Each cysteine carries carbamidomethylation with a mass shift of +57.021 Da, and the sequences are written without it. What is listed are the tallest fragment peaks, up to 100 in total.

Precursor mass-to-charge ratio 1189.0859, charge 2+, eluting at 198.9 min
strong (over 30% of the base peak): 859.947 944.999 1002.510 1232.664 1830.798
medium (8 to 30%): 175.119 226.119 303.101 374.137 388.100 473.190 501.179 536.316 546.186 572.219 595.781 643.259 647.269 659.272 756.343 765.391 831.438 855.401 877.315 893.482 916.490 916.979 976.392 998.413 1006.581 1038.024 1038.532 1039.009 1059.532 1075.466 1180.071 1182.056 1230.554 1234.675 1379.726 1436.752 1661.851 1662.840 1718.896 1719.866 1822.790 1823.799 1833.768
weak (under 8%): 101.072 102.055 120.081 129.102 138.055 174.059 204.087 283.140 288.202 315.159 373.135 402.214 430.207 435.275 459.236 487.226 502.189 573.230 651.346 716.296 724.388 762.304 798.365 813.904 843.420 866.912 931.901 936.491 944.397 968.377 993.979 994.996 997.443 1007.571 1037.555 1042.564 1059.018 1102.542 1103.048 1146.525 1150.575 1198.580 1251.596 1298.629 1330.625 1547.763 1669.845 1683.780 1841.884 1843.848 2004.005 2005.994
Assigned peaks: 175.119 y1 +R, 288.202 y2 +L, 435.275 y3 +F, 536.316 y4 +T, 651.346 y5 +D, 765.391 y6 +N, 893.482 y7 +K, 1006.581 y8 +L, 1232.664 y10 +PE, 1379.726 y11 +F, 1436.752 y12 +G, 1661.851 y14 +PQ, 831.438 y14 2+, 1718.896 y15 +G, 859.947 y15 2+, 916.490 y16 2+ +L, 944.999 y17 2+ +G, 1037.555 y19 2+ +AN, 659.272 b6, 716.296 b7 +G, 1841.884 b17, 1547.763 y13-NH3, 936.491 y17-NH3 2+, 798.365 b15-NH3 2+, 855.401 b16-NH3 2+, 1180.071 prec-H2O 2+, 226.119 int. PQ, 283.140 int. GPQ, 430.207 int. PQGF, 101.072 immonium Q, 102.055 immonium E, 120.081 immonium F
Best hit: [Carbamyl]-MEANGLGPQGFPELKNDTFLR
ID confidence: 99%
Modifications: carbamylation on the N-terminus | Backbone bonds with an ion: 16 of 20 | Measured neutral mass: 2376.157 Da | Order taken from the database: M1-E2, A3-N4, P8-Q9, P12-E13

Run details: Organism(s): Homo sapiens. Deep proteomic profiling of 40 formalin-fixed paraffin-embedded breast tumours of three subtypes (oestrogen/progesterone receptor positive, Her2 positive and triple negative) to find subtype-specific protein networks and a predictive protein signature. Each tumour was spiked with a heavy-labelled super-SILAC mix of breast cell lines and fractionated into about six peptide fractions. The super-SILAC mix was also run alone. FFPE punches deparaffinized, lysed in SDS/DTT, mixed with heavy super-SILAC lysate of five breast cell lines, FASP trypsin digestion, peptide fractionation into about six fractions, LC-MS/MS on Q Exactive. Sample details: material: breast tumour tissue (FFPE) spiked with super-SILAC mix. Proteolysis was carried out with trypsin. Frag. method: HCD.